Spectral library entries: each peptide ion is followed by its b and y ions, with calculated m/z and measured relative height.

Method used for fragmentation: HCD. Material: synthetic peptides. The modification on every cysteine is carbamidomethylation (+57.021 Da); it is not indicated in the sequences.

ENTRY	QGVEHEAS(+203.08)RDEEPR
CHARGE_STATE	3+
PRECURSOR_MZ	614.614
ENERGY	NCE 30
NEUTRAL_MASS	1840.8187
peak_mz	rel_int	annotation
272.172	10000	y2
285.156	600	b3
401.214	400	y3
530.257	1600	y4
581.770	1200	y8²⁺
646.292	1300	y9²⁺
714.821	2700	y10²⁺
779.342	3301	y11²⁺
828.877	1500	y12²⁺
857.387	1700	y13²⁺

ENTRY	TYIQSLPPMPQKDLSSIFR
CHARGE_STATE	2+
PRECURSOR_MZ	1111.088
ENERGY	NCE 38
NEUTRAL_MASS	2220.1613
peak_mz	rel_int	annotation
175.119	1100	y1
265.118	5801	b2
378.202	1400	b3
506.261	400	b4
522.303	300	y4
593.293	400	b5
595.830	2400	y10²⁺
609.336	400	y5
661.350	500	y11²⁺
722.420	5298	y6
758.403	8701	y13²⁺
837.446	1500	y7
965.541	1300	y8
1190.653	5098	y10
1321.693	1000	y11
1418.746	2700	y12
1515.799	10000	y13

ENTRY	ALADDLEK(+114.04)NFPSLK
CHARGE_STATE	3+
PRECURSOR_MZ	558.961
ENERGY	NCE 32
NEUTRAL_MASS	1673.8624
peak_mz	rel_int	annotation
147.113	1899	y1
185.128	4900	b2
256.166	300	b3
260.197	800	y2
347.229	1600	y3
444.282	10000	y4
474.269	500	y7²⁺
486.219	300	b5
538.790	600	y8²⁺
591.350	2600	y5
595.332	1200	y9²⁺
599.304	200	b6
652.846	800	y10²⁺
705.393	4399	y6
710.359	900	y11²⁺
728.346	300	b7
745.878	2800	y12²⁺
802.420	500	y13²⁺
947.531	3501	y7
1076.573	3401	y8
1189.658	400	y9
1304.684	400	y10

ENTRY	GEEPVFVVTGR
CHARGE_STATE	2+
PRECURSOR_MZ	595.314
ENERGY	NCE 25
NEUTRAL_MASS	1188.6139
peak_mz	rel_int	annotation
187.071	3899	b2
232.140	400	y2
316.114	1400	b3
333.188	1100	y3
389.235	200	y7²⁺
413.167	200	b4
432.257	2800	y4
437.761	10000	y8²⁺
502.282	1100	y9²⁺
512.235	400	b5
531.325	1801	y5
659.304	400	b6
678.393	2700	y6
758.372	400	b7
777.462	500	y7
857.440	100	b8
874.515	4600	y8
1003.557	500	y9